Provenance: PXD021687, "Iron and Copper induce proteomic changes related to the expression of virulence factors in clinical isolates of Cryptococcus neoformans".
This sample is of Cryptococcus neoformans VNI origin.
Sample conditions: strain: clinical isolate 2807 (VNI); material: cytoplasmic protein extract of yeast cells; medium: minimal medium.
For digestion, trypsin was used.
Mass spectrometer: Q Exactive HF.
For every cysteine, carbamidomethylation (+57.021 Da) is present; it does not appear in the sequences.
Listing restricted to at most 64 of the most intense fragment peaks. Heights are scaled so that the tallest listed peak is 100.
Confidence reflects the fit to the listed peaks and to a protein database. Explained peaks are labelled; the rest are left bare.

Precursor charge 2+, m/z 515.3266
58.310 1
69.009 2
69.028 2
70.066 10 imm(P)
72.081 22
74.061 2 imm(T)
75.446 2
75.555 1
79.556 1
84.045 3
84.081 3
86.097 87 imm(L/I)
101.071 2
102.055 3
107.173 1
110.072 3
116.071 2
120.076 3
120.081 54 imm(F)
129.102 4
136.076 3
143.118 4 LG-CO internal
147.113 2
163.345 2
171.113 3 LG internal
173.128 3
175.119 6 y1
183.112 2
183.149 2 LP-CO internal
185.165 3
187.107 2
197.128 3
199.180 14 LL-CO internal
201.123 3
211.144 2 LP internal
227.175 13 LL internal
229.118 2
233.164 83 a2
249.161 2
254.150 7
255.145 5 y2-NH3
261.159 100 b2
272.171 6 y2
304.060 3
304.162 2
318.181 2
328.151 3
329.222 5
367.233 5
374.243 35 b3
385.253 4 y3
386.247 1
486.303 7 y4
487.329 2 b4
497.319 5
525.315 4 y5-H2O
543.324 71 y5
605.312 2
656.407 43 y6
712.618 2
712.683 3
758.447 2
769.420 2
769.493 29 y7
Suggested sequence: FLLLGTLPR
Estimated probability: 99%
Runners-up: none found
Modified residues: none; Precursor mass error: +0.4 ppm; Matched intensity: 83%; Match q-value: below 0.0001; Protein match: Vacuolar protein sorting/targeting protein 10 (CNAG_02223, J9VM96); Location: 567-575; Species: Cryptococcus neoformans; Observed mass: 1028.639 Da; Order taken from the database: F1-L2